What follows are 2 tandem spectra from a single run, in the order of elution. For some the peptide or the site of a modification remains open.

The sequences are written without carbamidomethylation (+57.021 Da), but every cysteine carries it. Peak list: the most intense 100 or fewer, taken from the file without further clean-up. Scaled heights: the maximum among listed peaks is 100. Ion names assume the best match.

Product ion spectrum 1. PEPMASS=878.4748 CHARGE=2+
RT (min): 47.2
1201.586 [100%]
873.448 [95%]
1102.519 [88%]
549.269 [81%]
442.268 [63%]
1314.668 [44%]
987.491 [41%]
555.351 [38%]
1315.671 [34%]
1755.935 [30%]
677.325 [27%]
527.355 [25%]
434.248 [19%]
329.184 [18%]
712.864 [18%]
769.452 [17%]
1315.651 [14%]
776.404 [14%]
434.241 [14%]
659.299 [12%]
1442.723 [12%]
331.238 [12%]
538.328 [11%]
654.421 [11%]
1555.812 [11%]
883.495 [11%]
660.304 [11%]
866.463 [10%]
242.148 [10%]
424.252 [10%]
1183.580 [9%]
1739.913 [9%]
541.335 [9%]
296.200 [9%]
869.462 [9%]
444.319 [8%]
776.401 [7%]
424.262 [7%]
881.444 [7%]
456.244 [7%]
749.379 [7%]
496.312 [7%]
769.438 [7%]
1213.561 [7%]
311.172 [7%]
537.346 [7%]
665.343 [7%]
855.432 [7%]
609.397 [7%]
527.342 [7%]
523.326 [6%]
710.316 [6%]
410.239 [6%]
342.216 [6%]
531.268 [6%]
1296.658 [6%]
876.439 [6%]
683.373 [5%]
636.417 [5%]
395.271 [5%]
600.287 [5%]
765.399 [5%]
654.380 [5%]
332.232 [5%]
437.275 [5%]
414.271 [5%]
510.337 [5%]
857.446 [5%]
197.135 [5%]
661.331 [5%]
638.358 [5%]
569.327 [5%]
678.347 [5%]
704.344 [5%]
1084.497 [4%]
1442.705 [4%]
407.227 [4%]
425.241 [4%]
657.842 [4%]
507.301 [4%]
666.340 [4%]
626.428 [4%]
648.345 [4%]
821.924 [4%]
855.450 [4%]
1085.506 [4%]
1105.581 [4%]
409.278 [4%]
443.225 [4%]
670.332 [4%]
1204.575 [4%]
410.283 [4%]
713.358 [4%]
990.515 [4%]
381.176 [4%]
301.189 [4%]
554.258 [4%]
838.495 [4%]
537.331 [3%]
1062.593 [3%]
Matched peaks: 242.148 (internal-LQ); 296.200 (b3-H2O); 311.172 (internal-NPV); 329.184 (internal-SLQ); 414.271 (a4); 424.252 (b4-H2O); 425.241 (b4-NH3); 434.241 (y4); 442.268 (b4); 456.244 (internal-QIVD); 527.355 (a5); 537.346 (b5-H2O); 538.328 (b5-NH3); 549.269 (y5); 555.351 (b5); 636.417 (b6-H2O); 654.421 (b6); 657.842 (y12++); 677.325 (y6); 712.864 (y13-H2O++); 769.452 (b7); 776.401 (y7); 821.924 (y15++); 866.463 (b8-NH3); 869.462 (precursor-H2O++); 873.448 (y8); 883.495 (b8); 987.491 (y9); 1062.593 (b10-NH3); 1084.497 (y10-H2O); 1085.506 (y10-H2O M+1); 1102.519 (y10); 1183.580 (y11-H2O); 1201.586 (y11); 1296.658 (y12-H2O); 1314.668 (y12); 1315.671 (y12 M+1); 1442.723 (y13); 1555.812 (y14); 1755.935 (precursor)
Peptide matches:
1. LSLQIVDNPVQN[+0.9840]GMVK | 0.99

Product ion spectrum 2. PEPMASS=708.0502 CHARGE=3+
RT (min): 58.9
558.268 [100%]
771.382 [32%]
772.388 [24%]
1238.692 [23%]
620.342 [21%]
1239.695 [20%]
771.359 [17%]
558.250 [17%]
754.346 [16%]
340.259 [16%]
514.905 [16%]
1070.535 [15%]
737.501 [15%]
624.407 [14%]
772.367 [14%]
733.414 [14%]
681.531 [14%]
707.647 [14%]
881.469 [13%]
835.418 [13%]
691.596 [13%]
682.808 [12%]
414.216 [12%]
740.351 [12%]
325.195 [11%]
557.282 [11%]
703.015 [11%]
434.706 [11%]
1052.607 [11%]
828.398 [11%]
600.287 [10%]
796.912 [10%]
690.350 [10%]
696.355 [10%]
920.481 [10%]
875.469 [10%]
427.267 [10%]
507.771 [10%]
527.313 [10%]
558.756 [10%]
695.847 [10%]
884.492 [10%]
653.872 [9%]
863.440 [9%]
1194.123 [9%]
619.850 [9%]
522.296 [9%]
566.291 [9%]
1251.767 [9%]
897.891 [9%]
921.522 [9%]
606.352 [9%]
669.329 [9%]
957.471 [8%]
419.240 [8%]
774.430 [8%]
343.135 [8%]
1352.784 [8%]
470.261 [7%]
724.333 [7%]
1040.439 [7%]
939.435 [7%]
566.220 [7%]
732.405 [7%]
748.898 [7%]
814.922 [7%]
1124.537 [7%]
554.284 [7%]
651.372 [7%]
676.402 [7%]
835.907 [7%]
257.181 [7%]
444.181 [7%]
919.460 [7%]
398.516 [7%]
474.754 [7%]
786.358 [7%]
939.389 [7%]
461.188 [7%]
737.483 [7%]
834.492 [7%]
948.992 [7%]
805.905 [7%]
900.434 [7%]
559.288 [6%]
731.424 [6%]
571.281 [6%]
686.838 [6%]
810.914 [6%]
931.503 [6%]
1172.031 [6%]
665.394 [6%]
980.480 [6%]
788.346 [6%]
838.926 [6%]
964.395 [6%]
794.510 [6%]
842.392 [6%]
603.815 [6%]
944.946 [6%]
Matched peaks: 340.259 (b3); 414.216 (internal-NWI); 444.181 (y4-NH3); 558.268 (y5); 624.407 (b6); 737.501 (b7); 754.346 (y7-NH3); 771.382 (y7); 772.388 (y7 M+1); 794.510 (b8); 835.418 (y16++); 1052.607 (b11); 1070.535 (y9); 1238.692 (b12); 1239.695 (b12 M+1)
Peptide matches:
1. IIILGNLGGSNWINVPNN[+0.9840]GR | 0.70
2. IIILGNLGGSNWINVPN[+0.9840]NGR | 0.15
The fragments leave the site open.

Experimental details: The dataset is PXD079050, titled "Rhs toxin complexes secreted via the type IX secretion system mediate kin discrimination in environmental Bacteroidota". Sample: Chryseobacterium nematophagum. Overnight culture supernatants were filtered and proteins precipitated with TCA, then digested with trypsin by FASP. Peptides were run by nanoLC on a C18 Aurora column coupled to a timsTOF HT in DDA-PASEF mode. Proteolysis: trypsin. Instrument of acquisition: timsTOF HT.